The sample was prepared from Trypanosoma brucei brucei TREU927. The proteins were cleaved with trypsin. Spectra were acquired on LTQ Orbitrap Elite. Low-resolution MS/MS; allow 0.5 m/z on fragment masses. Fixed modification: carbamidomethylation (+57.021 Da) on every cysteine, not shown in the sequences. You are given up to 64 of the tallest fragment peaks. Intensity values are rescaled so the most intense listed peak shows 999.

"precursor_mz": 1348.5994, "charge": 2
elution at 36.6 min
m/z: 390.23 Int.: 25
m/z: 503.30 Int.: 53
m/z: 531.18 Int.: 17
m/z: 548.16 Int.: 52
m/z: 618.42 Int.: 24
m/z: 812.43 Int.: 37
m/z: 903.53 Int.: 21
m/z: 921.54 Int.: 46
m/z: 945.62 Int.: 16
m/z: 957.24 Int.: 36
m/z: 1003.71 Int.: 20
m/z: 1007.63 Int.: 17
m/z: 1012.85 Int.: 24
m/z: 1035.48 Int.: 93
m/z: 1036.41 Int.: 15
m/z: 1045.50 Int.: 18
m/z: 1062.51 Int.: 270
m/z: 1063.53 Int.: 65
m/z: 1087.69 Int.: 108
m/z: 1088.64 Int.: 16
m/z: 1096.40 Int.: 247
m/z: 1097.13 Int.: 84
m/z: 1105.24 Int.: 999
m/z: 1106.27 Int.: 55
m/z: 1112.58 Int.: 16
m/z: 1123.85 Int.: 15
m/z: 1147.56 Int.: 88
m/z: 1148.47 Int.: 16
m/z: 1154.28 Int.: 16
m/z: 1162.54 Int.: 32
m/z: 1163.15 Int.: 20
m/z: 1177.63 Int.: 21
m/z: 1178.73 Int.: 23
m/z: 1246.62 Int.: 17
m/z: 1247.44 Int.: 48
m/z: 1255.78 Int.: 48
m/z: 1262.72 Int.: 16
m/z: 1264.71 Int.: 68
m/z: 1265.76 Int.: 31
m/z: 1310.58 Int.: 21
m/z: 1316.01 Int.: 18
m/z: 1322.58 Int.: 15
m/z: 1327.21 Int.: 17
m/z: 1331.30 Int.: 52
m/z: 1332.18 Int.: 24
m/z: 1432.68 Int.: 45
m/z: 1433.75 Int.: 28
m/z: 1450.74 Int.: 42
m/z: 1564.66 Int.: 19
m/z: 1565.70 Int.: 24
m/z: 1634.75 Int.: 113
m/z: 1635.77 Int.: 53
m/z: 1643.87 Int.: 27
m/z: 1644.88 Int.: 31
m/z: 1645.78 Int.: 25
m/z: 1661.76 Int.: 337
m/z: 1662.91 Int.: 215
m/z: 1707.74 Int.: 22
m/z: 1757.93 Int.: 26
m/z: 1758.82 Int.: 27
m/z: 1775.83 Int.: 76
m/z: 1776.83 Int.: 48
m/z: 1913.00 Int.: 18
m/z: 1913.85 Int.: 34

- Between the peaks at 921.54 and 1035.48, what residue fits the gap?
  The difference is 113.94, which corresponds to asparagine (N), residue mass 114.04.

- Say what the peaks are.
  390.23: y3 +TNR, 503.30: y4 +I, 618.42: y5 +D, 812.43: y7 +GH, 1062.51: y9 +SY, 1177.63: y10 +D, 1264.71: y11 +S, 1450.74: y12 +W, 1661.76: y14 +PN, 1775.83: y15 +N, 1105.24: y19(2+), 1162.54: y20(2+) +D, 1255.78: y21(2+) +W, 921.54: b8, 1035.48: b9 +N, 1634.75: b14, 1045.50: y9-NH3, 1643.87: y14-H2O, 1644.88: y14-NH3, 1757.93: y15-H2O, 903.53: b8-H2O, 1913.85: a17, 1096.40: y19-H2O(2+) or y19-NH3(2+), 1036.41: b9 M+1, 1063.53: y9 M+1, 1265.76: y11 M+1, 1635.77: b14 M+1, 1645.78: y14-NH3 M+1, 1662.91: y14 M+1, 1776.83: y15 M+1

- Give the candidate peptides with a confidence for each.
  SVWDPAQHNPNWSDSYGHDITNR - 99%

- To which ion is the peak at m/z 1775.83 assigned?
  The signal at m/z 1775.83 corresponds to y15, namely the last 15 residues (NPNWSDSYGHDITNR), charge 1+.

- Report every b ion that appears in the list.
  b8, b9 and b14.

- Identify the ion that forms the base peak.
  What appears at m/z 1105.24 is y19(2+), namely the last 19 residues (PAQHNPNWSDSYGHDITNR), charge 2+.